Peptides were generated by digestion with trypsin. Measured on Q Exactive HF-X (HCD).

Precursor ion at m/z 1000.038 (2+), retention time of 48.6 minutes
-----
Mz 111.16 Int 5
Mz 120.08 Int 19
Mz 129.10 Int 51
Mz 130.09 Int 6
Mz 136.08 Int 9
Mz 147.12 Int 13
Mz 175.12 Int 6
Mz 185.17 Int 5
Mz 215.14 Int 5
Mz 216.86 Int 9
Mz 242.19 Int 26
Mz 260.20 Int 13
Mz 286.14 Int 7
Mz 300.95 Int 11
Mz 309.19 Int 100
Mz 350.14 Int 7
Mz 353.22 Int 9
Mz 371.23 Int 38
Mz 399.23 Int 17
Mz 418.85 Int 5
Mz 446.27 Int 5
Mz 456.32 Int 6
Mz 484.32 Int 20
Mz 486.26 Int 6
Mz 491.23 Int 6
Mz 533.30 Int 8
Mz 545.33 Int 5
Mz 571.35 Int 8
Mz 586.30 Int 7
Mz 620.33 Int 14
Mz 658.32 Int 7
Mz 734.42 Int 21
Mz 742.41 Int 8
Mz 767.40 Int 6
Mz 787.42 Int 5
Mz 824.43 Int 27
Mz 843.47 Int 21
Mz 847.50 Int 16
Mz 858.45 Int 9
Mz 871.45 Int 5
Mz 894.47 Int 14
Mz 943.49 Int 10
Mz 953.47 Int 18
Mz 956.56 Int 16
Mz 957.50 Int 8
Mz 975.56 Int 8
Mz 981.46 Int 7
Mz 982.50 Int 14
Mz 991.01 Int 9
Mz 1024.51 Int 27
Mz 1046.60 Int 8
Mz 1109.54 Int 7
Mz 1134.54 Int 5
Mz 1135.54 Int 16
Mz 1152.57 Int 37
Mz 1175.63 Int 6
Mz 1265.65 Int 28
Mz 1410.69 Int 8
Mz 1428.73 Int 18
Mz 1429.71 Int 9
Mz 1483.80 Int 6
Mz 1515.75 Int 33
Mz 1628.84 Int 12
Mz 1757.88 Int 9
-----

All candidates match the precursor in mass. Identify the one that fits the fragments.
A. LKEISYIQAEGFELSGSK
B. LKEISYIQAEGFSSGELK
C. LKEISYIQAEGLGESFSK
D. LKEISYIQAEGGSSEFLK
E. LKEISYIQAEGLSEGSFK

B (LKEISYIQAEGFSSGELK). Series b and y, matched ions: 21 for A, 24 for B, 20 for C, 21 for D and 20 for E.

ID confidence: 99%
Fragment assignments:
129.10	y1-H2O
371.23	b3
1152.57	y11
1515.75	y14
1265.65	y12
1024.51	y10
824.43	y8
242.19	b2
734.42	b6
484.32	b4
120.08	imm F
1428.73	y13
953.47	y9
847.50	b7
1135.54	y11-NH3
620.33	y6
260.20	y2
147.12	y1
1628.84	y15
943.49	y17²⁺
1757.88	y16
353.22	b3-H2O
136.08	imm Y
571.35	b5
533.30	y5
1046.60	b9
975.56	b8
767.40	y7
1175.63	b10
456.32	a4
130.09	y1-NH3
446.27	y4